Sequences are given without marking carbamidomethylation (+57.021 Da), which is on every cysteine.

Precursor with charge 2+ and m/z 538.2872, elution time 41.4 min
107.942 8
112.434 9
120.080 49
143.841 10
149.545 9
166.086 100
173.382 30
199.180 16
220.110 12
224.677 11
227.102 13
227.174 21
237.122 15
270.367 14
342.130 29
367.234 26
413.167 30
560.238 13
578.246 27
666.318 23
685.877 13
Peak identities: 120.08 imm. F; 166.09 y1; 199.18 a2; 227.10 int PE; 227.17 b2; 237.12 y2; 342.13 int PED; 413.17 int APED; 560.24 y5-H2O; 578.25 y5
Peptide candidates:
  LLLSAPEDAF, probability 80%
Measured neutral mass: 1074.560 Da

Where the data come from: Organism(s): Ferrimicrobium acidiphilum DSM 19497. Sample conditions: strain: DSM 19497; material: cells. Digest: trypsin. Instrument and fragmentation method: Orbitrap Fusion, HCD.